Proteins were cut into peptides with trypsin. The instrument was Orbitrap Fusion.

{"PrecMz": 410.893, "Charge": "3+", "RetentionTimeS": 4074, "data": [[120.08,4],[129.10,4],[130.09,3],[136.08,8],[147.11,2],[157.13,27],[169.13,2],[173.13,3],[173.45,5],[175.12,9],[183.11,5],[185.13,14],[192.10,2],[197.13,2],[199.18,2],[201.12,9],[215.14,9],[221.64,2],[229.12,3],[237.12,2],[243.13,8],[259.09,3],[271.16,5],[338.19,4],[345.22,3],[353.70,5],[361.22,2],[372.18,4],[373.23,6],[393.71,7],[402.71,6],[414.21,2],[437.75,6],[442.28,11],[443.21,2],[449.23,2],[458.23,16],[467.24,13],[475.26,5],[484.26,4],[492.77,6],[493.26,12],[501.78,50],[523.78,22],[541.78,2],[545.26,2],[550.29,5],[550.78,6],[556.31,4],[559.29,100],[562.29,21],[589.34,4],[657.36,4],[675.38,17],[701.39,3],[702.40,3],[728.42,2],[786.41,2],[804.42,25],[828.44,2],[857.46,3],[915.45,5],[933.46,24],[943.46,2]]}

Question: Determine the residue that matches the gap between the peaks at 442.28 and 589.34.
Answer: Taking the difference yields 147.06, in agreement with phenylalanine (F), residue mass 147.07.

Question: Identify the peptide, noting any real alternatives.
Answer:
1. LDQERFPGIR - very strong

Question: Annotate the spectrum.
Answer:
175.12	y1
345.22	y3
442.28	y4
221.64	y4^2
589.34	y5
373.23	y6^2
437.75	y7^2
501.78	y8^2
559.29	y9^2
229.12	b2
943.46	b8
728.42	y6-NH3
857.46	y7-NH3
492.77	y8-H2O^2
493.26	y8-NH3^2
550.29	y9-H2O^2
550.78	y9-NH3^2
201.12	a2
414.21	internal QER
120.08	F immonium